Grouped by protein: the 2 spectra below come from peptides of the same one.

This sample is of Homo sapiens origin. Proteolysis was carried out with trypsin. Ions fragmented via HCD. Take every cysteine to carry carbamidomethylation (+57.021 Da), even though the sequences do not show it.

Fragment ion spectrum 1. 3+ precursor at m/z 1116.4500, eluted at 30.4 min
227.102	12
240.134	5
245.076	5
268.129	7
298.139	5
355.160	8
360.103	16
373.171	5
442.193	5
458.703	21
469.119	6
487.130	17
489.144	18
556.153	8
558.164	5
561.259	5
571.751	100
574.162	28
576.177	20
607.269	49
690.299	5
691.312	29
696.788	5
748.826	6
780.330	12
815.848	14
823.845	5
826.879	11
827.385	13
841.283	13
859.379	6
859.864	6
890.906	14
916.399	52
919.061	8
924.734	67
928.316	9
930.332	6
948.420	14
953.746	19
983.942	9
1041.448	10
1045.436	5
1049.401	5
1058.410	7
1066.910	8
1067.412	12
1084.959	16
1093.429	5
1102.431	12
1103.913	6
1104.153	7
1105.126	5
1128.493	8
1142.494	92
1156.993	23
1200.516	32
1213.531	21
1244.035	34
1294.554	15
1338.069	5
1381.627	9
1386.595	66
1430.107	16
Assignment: (+42.01)-SDDESPSTSSGSSDADQRDPAAPEPEEQEER
Probability correct: 0.99
Fragment matches:
ion	m/z
y9++	571.75
y9	1142.49
y26++	1386.60
y7	916.40
y10++	607.27
y23++	1244.04
y22++	1200.52
y12++	691.31
y21++	1156.99
y7++	458.70
y10	1213.53
b5	576.18
b4	489.14
b3	360.10
y19++	1084.96
y27++	1430.11
y24++	1294.55
y15++	890.91
y16++	948.42
y14++ 13C	827.39
internal-PE	227.10
y14++	826.88
y18++	1041.45
y17++	983.94
y12	1381.63
internal-DPAA	355.16
y20++	1128.49
y13++	748.83
b9-H2O	930.33
internal-PAA	240.13
y4	561.26
b5-H2O	558.16
y5	690.30
y25++	1338.07
internal-APE	298.14
b2	245.08
internal-SPST	373.17
y8	1045.44

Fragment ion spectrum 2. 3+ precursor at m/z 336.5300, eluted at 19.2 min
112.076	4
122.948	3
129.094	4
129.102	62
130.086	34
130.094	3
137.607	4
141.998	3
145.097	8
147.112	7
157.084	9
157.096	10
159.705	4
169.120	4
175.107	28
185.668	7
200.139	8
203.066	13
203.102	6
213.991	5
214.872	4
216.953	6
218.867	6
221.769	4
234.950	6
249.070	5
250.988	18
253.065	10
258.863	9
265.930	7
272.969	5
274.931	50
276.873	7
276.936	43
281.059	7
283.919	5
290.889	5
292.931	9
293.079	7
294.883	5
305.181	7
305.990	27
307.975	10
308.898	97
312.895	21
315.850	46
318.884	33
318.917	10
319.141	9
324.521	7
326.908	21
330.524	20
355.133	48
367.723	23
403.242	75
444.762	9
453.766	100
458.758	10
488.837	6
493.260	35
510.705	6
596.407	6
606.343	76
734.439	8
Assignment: TTAKLSTSAK
Probability correct: 0.99
Fragment matches:
ion	m/z
y9++	453.77
y6	606.34
y8++	403.24
y1-H2O	129.10
y5	493.26
y1-NH3	130.09
a2	175.11
y7++	367.72
p-H2O+++	330.52
y9-H2O++	444.76
y2-H2O	200.14
y7	734.44
y3	305.18
y1	147.11
b2	203.10

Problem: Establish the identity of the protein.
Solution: Ubiquitin-conjugating enzyme E2 E3 (UBE2E3, Q969T4).

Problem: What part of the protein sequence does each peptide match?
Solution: SDDESPSTSSGSSDADQRDPAAPEPEEQEER (8-38), TTAKLSTSAK (55-64).

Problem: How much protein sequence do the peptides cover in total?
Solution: Covered residues: 41/207 (20%).